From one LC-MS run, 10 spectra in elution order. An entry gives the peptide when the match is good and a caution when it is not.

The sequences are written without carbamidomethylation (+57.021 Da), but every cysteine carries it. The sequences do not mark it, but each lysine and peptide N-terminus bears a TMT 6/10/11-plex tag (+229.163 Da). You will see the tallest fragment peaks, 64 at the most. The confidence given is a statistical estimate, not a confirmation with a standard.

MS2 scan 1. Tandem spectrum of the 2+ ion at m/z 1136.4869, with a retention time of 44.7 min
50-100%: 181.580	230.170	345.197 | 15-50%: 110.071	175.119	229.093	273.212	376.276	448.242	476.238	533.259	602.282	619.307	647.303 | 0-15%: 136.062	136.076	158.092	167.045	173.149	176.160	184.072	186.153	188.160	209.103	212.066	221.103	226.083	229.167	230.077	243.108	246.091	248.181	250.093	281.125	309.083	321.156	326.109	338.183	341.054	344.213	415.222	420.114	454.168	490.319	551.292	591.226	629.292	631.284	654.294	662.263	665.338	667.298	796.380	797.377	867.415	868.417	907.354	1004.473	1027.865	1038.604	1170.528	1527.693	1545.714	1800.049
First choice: DMGNPS(+79.97)NNQHAMNNVYR with an M+1 precursor - almost certain
Taxon: Plasmodium falciparum
Identified fragments: 110.071 is imm(H); 136.076 is imm(Y); 158.092 is y1-NH3; 175.119 is y1; 230.170 is tag ion; 321.156 is y2-NH3; 338.183 is y2; 345.197 is b1; 448.242 is a2; 476.238 is b2; 533.259 is b3; 551.292 is y4; 619.307 is a4; 629.292 is b4-H2O; 647.303 is b4; 665.338 is y5; 796.380 is y6; 797.377 is y6 isotope; 867.415 is y7; 868.417 is y7 isotope; 1004.473 is y8

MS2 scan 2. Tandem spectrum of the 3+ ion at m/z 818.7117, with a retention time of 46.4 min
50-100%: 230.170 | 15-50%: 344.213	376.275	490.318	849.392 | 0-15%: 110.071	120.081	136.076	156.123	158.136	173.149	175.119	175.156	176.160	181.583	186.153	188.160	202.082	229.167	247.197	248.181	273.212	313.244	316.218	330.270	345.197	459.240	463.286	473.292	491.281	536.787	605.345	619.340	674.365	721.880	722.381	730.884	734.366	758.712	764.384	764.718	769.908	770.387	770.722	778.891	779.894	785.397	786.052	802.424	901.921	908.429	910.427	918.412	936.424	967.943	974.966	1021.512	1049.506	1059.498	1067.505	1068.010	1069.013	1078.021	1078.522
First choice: NFQDDSIM(+15.99)SNRQS(+79.97)DNK with an M+1 precursor - highly likely
Taxon: Plasmodium falciparum
Identified fragments: 120.081 is imm(F); 230.170 is tag ion; 316.218 is a1; 344.213 is b1; 376.275 is y1; 463.286 is a2; 473.292 is y2-NH3; 490.318 is y2; 491.281 is b2; 536.787 is y7-H3PO4(2+); 605.345 is y3; 619.340 is b3; 674.365 is y4-H3PO4; 734.366 is b4; 802.424 is y5-H3PO4; 849.392 is b5; 908.429 is a6; 918.412 is b6-H2O; 936.424 is b6; 1021.512 is a7; 1049.506 is b7

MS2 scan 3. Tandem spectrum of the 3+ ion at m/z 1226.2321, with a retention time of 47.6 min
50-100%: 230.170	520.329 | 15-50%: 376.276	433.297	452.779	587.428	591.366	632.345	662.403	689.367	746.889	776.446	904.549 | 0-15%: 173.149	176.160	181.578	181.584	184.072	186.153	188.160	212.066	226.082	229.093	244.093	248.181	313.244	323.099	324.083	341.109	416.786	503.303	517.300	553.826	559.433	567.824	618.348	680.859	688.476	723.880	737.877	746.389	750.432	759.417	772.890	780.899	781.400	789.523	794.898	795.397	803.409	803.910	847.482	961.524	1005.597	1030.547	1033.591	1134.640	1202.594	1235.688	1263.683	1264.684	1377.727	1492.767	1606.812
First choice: KTTDETENNNVENNEAN(+0.98)GDS(+79.97)NANAASGK - about even; or KTTDETENNN(+0.98)VENNEANGDS(+79.97)NANAASGK - less likely; or KTTDETENN(+0.98)NVENNEANGDS(+79.97)NANAASGK - less likely; or KTTDETENNNVENN(+0.98)EANGDS(+79.97)NANAASGK - less likely
Identified fragments under the best match: 226.082 is internal-EN-H2O; 229.093 is internal-NN; 230.170 is tag ion; 244.093 is internal-EN; 376.276 is y1; 433.297 is y2; 452.779 is b4(2+); 503.303 is y3-NH3; 517.300 is b5(2+); 520.329 is y3; 559.433 is a1; 567.824 is b6(2+); 587.428 is b1; 591.366 is y4; 632.345 is b7(2+); 662.403 is y5; 680.859 is b8-NH3(2+); 688.476 is b2; 689.367 is b8(2+); 737.877 is b9-NH3(2+); 746.389 is b9(2+); 746.889 is b9(2+) isotope; 759.417 is y6-NH3; 776.446 is y6; 789.523 is b3; 794.898 is b10-NH3(2+); 803.409 is b10(2+); 803.910 is b10(2+) isotope; 847.482 is y7; 904.549 is b4; 961.524 is y8; 1005.597 is a5; 1030.547 is y9-H3PO4; 1033.591 is b5; 1134.640 is b6; 1202.594 is y11-H3PO4; 1235.688 is a7; 1263.683 is b7; 1264.684 is b7 isotope; 1377.727 is b8

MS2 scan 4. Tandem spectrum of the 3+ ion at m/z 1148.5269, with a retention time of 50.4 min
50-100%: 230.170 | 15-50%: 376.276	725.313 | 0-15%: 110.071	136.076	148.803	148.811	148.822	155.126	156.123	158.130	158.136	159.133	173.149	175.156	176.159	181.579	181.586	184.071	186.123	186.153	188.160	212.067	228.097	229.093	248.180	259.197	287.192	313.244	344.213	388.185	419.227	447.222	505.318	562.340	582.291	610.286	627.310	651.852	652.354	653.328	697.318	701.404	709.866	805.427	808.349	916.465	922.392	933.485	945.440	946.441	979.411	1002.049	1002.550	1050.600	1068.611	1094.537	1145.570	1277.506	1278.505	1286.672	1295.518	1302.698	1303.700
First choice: GCYDM(+15.99)NGS(+79.97)NDKVEDNVRQNEGEK with an M+2 precursor - highly likely; or GCYDM(+15.99)N(+0.98)GS(+79.97)NDKVEDNVRQNEGEK with an M+1 precursor - less likely
Either deamidation, or the instrument picked a heavier isotope.
Taxon: Plasmodium falciparum
Identified fragments under the best match: 136.076 is imm(Y); 230.170 is tag ion; 259.197 is a1; 287.192 is b1; 376.276 is y1; 419.227 is a2; 447.222 is b2; 505.318 is y2; 562.340 is y3; 582.291 is a3; 610.286 is b3; 651.852 is y9(2+); 652.354 is y9(2+) isotope; 697.318 is a4; 701.404 is internal-DKVE; 725.313 is b4; 805.427 is y5; 808.349 is b5-CH4SO; 916.465 is y6-NH3; 922.392 is b6-CH4SO; 933.485 is y6; 979.411 is b7-CH4SO; 1002.049 is y13(2+); 1002.550 is y13(2+) isotope; 1302.698 is y9; 1303.700 is y9 isotope

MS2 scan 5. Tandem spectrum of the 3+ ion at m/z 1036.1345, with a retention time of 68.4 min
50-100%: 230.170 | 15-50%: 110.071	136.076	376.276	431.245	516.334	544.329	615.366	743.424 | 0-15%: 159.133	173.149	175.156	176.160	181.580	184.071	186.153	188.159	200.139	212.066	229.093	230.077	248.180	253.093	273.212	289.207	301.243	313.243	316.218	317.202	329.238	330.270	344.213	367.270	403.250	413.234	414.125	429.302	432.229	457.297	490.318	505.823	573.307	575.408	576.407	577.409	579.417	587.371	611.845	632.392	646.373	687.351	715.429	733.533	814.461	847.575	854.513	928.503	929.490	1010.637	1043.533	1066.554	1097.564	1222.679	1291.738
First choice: SNIAQAN(+0.98)NS(+79.97)DDNY(+79.97)PSDYNKK - less likely; or SNIAQANN(+0.98)S(+79.97)DDNY(+79.97)PSDYNKK - less likely; or SNIAQANNS(+79.97)DDNYPS(+79.97)DYNKK with an M+1 precursor - less likely; or SNIAQANNSDDNY(+79.97)PS(+79.97)DYNKK with an M+1 precursor - less likely
Taxon: Plasmodium falciparum
Identified fragments under the best match: 136.076 is imm(Y); 230.077 is internal-N(+0.98)N; 230.170 is tag ion; 289.207 is a1; 317.202 is b1; 367.270 is y2(2+); 376.276 is y1; 403.250 is a2; 413.234 is b2-H2O; 431.245 is b2; 505.823 is y4(2+); 516.334 is a3; 544.329 is b3; 587.371 is a4; 615.366 is b4; 646.373 is y7-H2O(2+); 715.429 is a5; 733.533 is y2; 743.424 is b5; 814.461 is b6; 847.575 is y3; 929.490 is b7; 1010.637 is y4; 1043.533 is b8; 1291.738 is y7-H2O

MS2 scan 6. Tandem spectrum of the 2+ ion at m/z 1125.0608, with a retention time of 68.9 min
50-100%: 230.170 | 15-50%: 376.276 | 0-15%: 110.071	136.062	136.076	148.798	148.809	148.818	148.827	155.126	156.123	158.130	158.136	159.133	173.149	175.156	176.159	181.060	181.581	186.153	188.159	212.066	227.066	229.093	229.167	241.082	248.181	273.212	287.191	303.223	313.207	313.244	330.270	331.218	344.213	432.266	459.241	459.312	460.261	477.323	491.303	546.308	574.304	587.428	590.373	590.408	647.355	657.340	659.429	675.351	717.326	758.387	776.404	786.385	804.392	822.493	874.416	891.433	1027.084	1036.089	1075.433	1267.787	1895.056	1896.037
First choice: TENTES(+79.97)KYS(+79.97)LTK with an M+1 precursor - highly likely; or TENTESKY(+79.97)S(+79.97)LTK with an M+1 precursor - less likely
Same sequence; the site is what is uncertain.
Taxon: Plasmodium falciparum
Identified fragments under the best match: 136.076 is imm(Y); 230.170 is tag ion; 303.223 is a1; 331.218 is b1; 376.276 is y1; 432.266 is a2; 459.312 is y2-H2O; 460.261 is b2; 477.323 is y2; 546.308 is a3; 574.304 is b3; 590.373 is y6-H3PO4(2+); 590.408 is y3; 647.355 is a4; 657.340 is b4-H2O; 659.429 is y4-H3PO4; 675.351 is b4; 776.404 is a5; 786.385 is b5-H2O; 804.392 is b5; 822.493 is y5-H3PO4

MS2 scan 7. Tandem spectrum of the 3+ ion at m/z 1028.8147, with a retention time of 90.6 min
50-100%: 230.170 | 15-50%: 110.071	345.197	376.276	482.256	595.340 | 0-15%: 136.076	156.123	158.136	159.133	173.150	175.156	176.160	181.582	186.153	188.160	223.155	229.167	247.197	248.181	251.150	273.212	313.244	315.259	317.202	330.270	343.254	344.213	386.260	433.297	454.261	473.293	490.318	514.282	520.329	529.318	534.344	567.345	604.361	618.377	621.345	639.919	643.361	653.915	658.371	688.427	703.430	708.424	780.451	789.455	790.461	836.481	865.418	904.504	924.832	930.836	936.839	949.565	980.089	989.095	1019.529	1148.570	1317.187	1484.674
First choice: DHIIQIKS(+79.97)S(+79.97)DT(+79.97)EDNSVNNK - almost certain
Taxon: Plasmodium falciparum
Identified fragments: 110.071 is imm(H); 223.155 is internal-HI-CO; 230.170 is tag ion; 251.150 is internal-HI; 317.202 is a1; 345.197 is b1; 376.276 is y1; 454.261 is a2; 473.293 is y2-NH3; 482.256 is b2; 490.318 is y2; 567.345 is a3; 595.340 is b3; 604.361 is y3; 653.915 is b7(2+); 688.427 is b8-H3PO4(2+); 703.430 is y4; 708.424 is b4; 790.461 is y5; 836.481 is b5; 904.504 is y6; 949.565 is b6; 1019.529 is y7; 1148.570 is y8

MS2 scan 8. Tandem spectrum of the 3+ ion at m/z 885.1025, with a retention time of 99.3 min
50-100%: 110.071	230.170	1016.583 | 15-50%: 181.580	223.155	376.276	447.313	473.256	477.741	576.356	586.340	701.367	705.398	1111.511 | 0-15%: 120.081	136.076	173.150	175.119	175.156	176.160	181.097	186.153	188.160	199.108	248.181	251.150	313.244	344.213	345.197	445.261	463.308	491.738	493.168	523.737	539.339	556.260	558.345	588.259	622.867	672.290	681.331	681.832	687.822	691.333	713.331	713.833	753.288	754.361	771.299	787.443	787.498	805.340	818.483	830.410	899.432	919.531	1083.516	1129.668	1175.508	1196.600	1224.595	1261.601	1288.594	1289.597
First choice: NEIDES(+79.97)M(+15.99)EIHLPTIEEAK with an M+1 precursor - almost certain
Taxon: Plasmodium falciparum
Identified fragments: 110.071 is imm(H); 181.097 is internal-PT-H2O; 199.108 is internal-PT; 223.155 is internal-IH-CO; 230.170 is tag ion; 251.150 is internal-IH; 344.213 is b1; 376.276 is y1; 445.261 is a2; 447.313 is y2; 473.256 is b2; 558.345 is a3; 576.356 is y3; 586.340 is b3; 701.367 is b4; 705.398 is y4; 713.331 is b10-H3PO4(2+); 713.833 is b10-H3PO4(2+) isotope; 818.483 is y5; 830.410 is b5; 899.432 is b6-H3PO4; 919.531 is y6; 1016.583 is y7; 1129.668 is y8; 1175.508 is b8-H3PO4; 1288.594 is b9-H3PO4; 1289.597 is b9-H3PO4 isotope

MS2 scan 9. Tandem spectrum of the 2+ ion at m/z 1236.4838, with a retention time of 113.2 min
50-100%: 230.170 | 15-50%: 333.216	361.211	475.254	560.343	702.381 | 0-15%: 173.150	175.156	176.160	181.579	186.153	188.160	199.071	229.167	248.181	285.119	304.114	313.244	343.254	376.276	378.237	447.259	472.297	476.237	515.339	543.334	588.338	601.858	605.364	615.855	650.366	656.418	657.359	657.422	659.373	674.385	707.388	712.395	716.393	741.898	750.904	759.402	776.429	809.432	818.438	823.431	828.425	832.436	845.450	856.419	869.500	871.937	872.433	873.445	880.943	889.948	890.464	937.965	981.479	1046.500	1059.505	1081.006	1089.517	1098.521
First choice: MNLNGNKS(+79.97)NSYDNS(+79.97)ES(+79.97) - more likely than not; or MNLNGNKSNS(+79.97)YDNS(+79.97)ES(+79.97) - less likely
Same sequence; the site is what is uncertain.
Taxon: Plasmodium falciparum
Identified fragments under the best match: 230.170 is tag ion; 333.216 is a1; 361.211 is b1; 447.259 is a2; 475.254 is b2; 560.343 is a3; 588.338 is b3; 650.366 is b8-H3PO4(2+); 674.385 is a4; 702.381 is b4; 707.388 is b9-H3PO4(2+); 750.904 is b10-H3PO4(2+); 759.402 is b5; 832.436 is b11-H3PO4(2+); 845.450 is a6; 856.419 is b6-NH3; 873.445 is b6; 889.948 is b12-H3PO4(2+)

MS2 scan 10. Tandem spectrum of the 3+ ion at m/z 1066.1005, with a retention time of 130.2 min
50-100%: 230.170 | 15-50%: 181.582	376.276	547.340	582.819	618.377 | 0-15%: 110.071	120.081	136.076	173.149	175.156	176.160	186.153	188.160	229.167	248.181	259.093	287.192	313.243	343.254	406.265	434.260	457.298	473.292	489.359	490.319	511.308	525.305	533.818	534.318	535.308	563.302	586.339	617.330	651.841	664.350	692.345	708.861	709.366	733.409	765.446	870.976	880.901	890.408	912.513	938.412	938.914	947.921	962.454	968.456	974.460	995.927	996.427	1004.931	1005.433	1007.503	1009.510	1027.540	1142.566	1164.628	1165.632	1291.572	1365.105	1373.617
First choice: GFEEKDS(+79.97)S(+79.97)NS(+79.97)CDDDFFAGNK - almost certain
Taxon: Plasmodium falciparum
Identified fragments: 120.081 is imm(F); 230.170 is tag ion; 259.093 is internal-EE; 287.192 is b1; 376.276 is y1; 406.265 is a2; 434.260 is b2; 473.292 is y2-NH3; 490.319 is y2; 525.305 is b5(2+); 535.308 is a3; 547.340 is y3; 563.302 is b3; 582.819 is b6(2+); 617.330 is b7-H3PO4(2+); 618.377 is y4; 664.350 is a4; 692.345 is b4; 765.446 is y5; 912.513 is y6; 1027.540 is y7; 1142.566 is y8; 1164.628 is b6; 1165.632 is b6 isotope

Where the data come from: The origin of the sample is Plasmodium falciparum 3D7. Experimental condition: strain: 3D7 DiCre PP7-HA:loxP; material: schizonts (saponin-lysed parasite pellet); medium: RPMI 1640 with Albumax II in human erythrocytes; extract: SMOAC phosphopeptide enrichment, basic reversed-phase fractionation; tmt channels: vehicle (DMSO) vs rapamycin-induced PP7 disruption, 5 each; fraction: fraction 4. Proteolysis: trypsin. Peptides were fragmented with HCD and the spectra were recorded on Orbitrap Eclipse.